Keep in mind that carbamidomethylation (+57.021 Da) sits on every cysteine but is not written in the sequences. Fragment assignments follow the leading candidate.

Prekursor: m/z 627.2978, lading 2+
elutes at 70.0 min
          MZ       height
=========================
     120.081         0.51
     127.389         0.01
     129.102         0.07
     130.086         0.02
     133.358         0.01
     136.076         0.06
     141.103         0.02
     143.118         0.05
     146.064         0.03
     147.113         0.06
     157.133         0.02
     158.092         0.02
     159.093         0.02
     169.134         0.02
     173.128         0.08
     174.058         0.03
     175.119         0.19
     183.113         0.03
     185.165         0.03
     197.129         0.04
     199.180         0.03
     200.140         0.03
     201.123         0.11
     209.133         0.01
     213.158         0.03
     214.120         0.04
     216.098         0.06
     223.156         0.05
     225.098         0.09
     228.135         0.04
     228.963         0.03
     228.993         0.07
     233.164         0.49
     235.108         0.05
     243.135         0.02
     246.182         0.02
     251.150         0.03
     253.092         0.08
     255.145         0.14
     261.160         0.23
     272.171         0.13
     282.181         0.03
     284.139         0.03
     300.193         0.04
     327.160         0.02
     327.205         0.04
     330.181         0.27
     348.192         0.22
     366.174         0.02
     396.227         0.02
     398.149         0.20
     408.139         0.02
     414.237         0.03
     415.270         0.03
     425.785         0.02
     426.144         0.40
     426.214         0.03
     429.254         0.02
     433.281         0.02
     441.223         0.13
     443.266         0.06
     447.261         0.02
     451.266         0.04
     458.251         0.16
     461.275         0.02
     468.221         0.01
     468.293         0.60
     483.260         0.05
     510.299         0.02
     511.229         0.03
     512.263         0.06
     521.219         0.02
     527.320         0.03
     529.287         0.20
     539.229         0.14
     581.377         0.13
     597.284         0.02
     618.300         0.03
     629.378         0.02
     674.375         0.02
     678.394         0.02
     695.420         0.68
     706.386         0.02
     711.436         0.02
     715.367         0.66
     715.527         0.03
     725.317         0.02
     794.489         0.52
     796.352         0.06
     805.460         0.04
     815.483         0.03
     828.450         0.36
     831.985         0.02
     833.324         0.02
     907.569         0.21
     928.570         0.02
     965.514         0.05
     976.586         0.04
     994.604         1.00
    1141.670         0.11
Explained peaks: 715.367 is y5, 426.144 is b3, 828.450 is y6, 529.287 is y4, 398.149 is a3, 175.119 is y1, 458.251 is y3, 539.229 is b4, 441.223 is y3-NH3, 512.263 is y4-NH3, 796.352 is b6, 965.514 is y7, 483.260 is y7 2+, 174.058 is b1, 618.300 is precursor-H2O 2+, 146.064 is a1, 511.229 is a4, 521.219 is b4-H2O, 159.093 is immonium W, 408.139 is b3-H2O, 725.317 is b5, 366.174 is internal DHL, 158.092 is y1-NH3
Putative peptide: [+42.0106]-MDHLWAPWR (confidence 90%) or [+42.0106]-MDHLWAWPR (confidence 10%)
Calculated mass: 1252.5811 Da | Mass error: -0.1 ppm | Matched intensity: 28% | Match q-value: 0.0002
Apparently also in the isolation window: LFSLVNIPVPR (2+, m/z 627.88): 261.160 is b2, 272.171 is y2, 348.192 is b3, 461.275 is b4, 468.293 is y4, 581.377 is y5, 695.420 is y6, 794.489 is y7, 907.569 is y8, 994.604 is y9, 1141.670 is y10

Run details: Sample details: organism: Metallosphaera javensis and Candidatus Micrarchaeota ARM-1; material: whole cells; treatment: co-culture with symbiont ARM-1. Proteolytic enzyme: trypsin. Instrument used: Orbitrap Exploris 480. Fragmentation used: HCD.